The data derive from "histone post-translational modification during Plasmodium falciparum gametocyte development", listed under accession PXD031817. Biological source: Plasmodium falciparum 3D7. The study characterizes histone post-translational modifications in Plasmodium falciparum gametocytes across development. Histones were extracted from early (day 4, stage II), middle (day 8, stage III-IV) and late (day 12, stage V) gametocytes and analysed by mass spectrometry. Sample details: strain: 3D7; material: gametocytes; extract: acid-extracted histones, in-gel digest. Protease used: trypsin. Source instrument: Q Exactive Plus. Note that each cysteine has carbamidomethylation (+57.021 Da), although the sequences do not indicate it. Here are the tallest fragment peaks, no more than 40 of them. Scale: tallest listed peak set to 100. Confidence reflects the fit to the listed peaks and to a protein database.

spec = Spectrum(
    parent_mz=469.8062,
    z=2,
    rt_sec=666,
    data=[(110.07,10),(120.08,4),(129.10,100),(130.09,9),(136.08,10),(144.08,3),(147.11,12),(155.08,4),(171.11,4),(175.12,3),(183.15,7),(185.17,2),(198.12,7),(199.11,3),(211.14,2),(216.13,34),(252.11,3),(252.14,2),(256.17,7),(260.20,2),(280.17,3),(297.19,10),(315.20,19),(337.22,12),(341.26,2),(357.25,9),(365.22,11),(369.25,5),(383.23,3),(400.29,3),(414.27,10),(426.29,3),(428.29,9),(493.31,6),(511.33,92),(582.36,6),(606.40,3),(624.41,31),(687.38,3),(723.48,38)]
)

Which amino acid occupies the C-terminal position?
K, lysine.

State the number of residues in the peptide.
9 residues.

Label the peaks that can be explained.
| m/z | ion |
|---|---|
| 147.11 | y1 |
| 260.20 | y2 |
| 357.25 | y3 |
| 414.27 | y4 |
| 511.33 | y5 |
| 256.17 | y5++ |
| 624.41 | y6 |
| 723.48 | y7 |
| 426.29 | y8++ |
| 216.13 | b2 |
| 315.20 | b3 |
| 428.29 | b4 |
| 582.36 | b6 |
| 129.10 | y1-H2O |
| 130.09 | y1-NH3 |
| 198.12 | b2-H2O |
| 199.11 | b2-NH3 |
| 297.19 | b3-H2O |
| 400.29 | a4 |
| 155.08 | PG internal |
| 183.15 | IP-CO internal |
| 211.14 | IP internal |
| 252.14 | PGP internal |
| 341.26 | KVI internal |
| 365.22 | IPGP internal |

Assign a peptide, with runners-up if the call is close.
SKVIPGPIK (confidence 99%)

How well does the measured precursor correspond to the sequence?
m/z (calc) = 469.8053; error = +1.9 ppm.

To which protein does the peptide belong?
PhIL1 interacting protein PIP3 (PF3D7_1430800, Q8ILF6), residues 51 to 59.

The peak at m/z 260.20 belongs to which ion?
At m/z 260.20 the ion is y2, which denotes the last 2 residues (IK), charge 1+.

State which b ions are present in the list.
b2, b3, b4 and b6.